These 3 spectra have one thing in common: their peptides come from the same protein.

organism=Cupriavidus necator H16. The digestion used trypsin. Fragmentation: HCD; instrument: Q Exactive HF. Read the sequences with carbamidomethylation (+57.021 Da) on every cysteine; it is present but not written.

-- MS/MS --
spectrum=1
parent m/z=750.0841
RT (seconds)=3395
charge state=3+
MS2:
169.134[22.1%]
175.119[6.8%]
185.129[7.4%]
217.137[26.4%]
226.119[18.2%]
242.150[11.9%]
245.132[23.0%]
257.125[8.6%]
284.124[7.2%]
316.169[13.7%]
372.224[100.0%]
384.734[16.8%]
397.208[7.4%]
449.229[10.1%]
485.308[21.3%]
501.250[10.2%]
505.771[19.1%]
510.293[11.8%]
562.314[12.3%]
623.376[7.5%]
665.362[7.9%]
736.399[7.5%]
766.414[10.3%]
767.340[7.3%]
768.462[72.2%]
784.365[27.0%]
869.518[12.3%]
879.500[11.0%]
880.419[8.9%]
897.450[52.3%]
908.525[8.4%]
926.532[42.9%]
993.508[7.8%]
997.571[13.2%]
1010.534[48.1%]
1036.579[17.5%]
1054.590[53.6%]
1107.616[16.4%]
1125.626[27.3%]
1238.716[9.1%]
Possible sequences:
- LMAANPDAILIAGAGTPSVLPQK	confident, 99%
Peak labels: 185.129 [int(AI)], 217.137 [a2], 226.119 [int(PQ)], 242.150 [int(IAG)], 245.132 [b2], 257.125 [int(AAN)], 284.124 [int(PDA)], 316.169 [b3], 372.224 [y3], 384.734 [y7^2], 397.208 [int(PDAI)], 485.308 [y4], 501.250 [b5], 510.293 [int(PDAIL)], 623.376 [int(PDAILI)], 767.340 [b8-NH3], 768.462 [y7], 784.365 [b8], 869.518 [y8], 880.419 [b9-NH3], 897.450 [b9], 908.525 [y9-H2O], 926.532 [y9], 993.508 [b10-NH3], 997.571 [y10], 1010.534 [b10], 1036.579 [y11-H2O], 1054.590 [y11], 1107.616 [y12-H2O], 1125.626 [y12], 1238.716 [y13]

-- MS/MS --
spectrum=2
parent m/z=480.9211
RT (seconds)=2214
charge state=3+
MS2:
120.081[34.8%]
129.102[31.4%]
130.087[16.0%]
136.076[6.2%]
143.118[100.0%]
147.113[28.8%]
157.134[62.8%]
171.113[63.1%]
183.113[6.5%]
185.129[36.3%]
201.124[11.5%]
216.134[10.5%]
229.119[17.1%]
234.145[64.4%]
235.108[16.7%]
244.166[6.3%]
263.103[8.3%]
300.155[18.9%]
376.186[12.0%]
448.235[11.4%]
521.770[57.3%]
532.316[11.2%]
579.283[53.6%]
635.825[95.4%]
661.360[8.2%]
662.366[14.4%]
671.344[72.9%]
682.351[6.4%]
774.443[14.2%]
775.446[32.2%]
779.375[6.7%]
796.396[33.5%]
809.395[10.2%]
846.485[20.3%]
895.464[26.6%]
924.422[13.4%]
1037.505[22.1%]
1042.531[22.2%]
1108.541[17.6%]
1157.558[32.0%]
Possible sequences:
- VALDFVNRYESK	confident, 99%
Peak labels: 120.081 [imm(F)], 129.102 [y1-H2O], 130.087 [y1-NH3], 136.076 [imm(Y)], 143.118 [a2], 147.113 [y1], 157.134 [int(AL-CO)], 171.113 [b2], 185.129 [int(AL)], 201.124 [int(LD-CO)], 216.134 [y2-H2O], 229.119 [int(LD)], 234.145 [y2], 235.108 [int(DF-CO)], 263.103 [int(DF)], 300.155 [int(ALD)], 376.186 [int(LDF)], 448.235 [y7^2], 521.770 [y8^2], 579.283 [y9^2], 635.825 [y10^2], 671.344 [y11^2], 682.351 [y5], 779.375 [y6-NH3], 796.396 [y6], 895.464 [y7], 1042.531 [y8], 1157.558 [y9]

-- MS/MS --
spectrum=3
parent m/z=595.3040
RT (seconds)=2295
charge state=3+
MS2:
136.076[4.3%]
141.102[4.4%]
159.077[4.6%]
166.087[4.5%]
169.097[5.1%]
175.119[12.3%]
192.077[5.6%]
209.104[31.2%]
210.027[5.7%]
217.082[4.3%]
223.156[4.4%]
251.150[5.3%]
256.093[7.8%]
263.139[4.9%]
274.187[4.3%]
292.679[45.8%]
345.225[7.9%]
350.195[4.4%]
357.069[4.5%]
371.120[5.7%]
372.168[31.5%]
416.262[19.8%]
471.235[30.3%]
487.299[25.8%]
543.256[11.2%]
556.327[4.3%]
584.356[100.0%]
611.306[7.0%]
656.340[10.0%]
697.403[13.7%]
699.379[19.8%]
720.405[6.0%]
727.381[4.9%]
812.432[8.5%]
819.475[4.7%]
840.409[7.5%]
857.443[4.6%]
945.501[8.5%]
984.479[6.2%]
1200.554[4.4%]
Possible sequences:
- AHYVILDDGTDPAAAVR	confident, 99%
Peak labels: 136.076 [imm(Y)], 141.102 [int(PA-CO)], 159.077 [int(GT)], 169.097 [int(PA)], 175.119 [y1], 209.104 [b2], 217.082 [int(TD)], 263.139 [int(YV)], 274.187 [y2], 292.679 [y6^2], 345.225 [y3], 350.195 [y7^2], 372.168 [b3], 416.262 [y4], 471.235 [b4], 487.299 [y5], 584.356 [y6], 697.403 [b6], 699.379 [y7], 812.432 [b7], 857.443 [y9], 984.479 [b9], 1200.554 [b11]
Likely also present: HLYEIASETQSEFTK, 3+, precursor 594.96. Ions: 251.150 [b2], 543.256 [b4], 611.306 [y5], 656.340 [b5], 727.381 [b6], 840.409 [y7]

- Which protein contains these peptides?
  ABC transporter substrate-binding protein (H16_A3003, Q0K7E2).

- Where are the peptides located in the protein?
  AHYVILDDGTDPAAAVR (61-77), LMAANPDAILIAGAGTPSVLPQK (209-231), VALDFVNRYESK (286-297).

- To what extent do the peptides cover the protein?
  Coverage: 52 of 388 residues, 13%.